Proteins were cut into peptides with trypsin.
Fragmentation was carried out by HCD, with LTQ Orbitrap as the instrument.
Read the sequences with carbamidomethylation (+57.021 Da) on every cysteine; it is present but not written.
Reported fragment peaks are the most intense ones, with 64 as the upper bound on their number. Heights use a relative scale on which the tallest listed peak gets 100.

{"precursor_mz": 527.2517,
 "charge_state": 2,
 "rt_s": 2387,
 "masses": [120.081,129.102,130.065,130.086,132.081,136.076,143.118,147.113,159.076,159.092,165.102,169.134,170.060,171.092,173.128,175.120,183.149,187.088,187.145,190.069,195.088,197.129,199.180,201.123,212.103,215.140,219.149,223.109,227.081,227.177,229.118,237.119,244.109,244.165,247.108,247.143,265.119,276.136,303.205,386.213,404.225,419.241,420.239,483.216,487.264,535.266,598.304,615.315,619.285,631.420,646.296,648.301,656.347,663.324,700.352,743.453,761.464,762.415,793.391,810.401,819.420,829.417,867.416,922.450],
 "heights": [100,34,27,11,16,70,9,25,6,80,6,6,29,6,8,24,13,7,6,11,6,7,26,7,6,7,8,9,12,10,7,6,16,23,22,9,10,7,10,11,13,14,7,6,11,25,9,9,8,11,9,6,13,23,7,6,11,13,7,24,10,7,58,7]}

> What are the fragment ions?
mz,ion
120.08,immonium F
159.09,immonium W
175.12,y1+
244.11,b2+
386.21,y3-H2O+
404.23,y3+
535.27,y4+
646.30,y5-NH3+
663.32,y5+
810.40,y6+
867.42,y7+

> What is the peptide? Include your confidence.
{"WGFQMTQR": "almost certain"}

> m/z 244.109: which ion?
m/z 244.109 corresponds to b2+, i.e. the first 2 residues (WG), charge 1+.

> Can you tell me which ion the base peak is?
m/z 120.081 is labelled immonium F, which refers to the immonium ion of phenylalanine.

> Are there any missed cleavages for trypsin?
Zero missed sites.